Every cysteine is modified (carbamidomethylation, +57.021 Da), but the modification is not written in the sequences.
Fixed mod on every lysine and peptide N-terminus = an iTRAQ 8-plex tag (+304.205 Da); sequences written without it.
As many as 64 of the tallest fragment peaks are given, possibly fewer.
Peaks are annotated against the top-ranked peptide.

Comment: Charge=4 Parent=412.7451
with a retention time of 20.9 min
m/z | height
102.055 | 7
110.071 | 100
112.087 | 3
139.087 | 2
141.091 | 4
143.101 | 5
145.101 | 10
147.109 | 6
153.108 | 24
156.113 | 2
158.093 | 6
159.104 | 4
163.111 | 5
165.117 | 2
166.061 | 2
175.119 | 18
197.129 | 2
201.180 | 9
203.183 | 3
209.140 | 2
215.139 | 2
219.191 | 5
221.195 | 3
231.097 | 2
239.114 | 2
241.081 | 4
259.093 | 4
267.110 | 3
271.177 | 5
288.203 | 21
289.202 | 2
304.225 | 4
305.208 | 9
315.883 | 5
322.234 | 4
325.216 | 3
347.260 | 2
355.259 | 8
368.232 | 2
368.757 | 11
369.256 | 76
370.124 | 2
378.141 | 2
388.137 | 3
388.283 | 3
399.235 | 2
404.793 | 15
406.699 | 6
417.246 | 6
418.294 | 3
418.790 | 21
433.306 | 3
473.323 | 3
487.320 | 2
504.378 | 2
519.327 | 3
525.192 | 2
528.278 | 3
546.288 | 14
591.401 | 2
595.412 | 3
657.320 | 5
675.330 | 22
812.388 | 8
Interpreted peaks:
| m/z | ion |
|---|---|
| 102.055 | immonium E |
| 110.071 | immonium H |
| 112.087 | immonium R-NH3 |
| 158.093 | y1-NH3 |
| 175.119 | y1 |
| 231.097 | int. EE-CO |
| 239.114 | int. HE-CO |
| 241.081 | int. EE-H2O |
| 259.093 | int. EE |
| 267.110 | int. HE |
| 271.177 | y2-NH3 |
| 288.203 | y2 |
| 325.216 | b3+++ |
| 368.232 | b4+++ |
| 369.256 | b1++ |
| 370.124 | int. EEE-H2O |
| 388.137 | int. EEE |
| 399.235 | y3-H2O |
| 406.699 | y6++ |
| 417.246 | y3 |
| 418.790 | b2++ |
| 487.320 | b3++ |
| 525.192 | int. HEEE |
| 528.278 | y4-H2O |
| 546.288 | y4 |
| 657.320 | y5-H2O |
| 675.330 | y5 |
| 812.388 | y6 |
Candidate peptides:
#1 KVHEEEIR (0.99)
Elemental formula: C58[13C]14H122N20[15N]2O21
Intensity explained: 67%
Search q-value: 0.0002

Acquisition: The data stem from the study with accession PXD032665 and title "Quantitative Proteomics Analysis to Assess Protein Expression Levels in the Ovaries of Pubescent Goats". The sample derives from Capra hircus. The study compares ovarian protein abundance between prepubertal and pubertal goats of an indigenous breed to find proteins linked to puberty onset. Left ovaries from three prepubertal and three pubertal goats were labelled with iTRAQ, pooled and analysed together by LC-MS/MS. Conditions of this sample: strain: Anhui white goat; material: ovary; itraq mix: prepubertal and pubertal ovaries. Proteolysis: trypsin. Instrument = Q Exactive HF.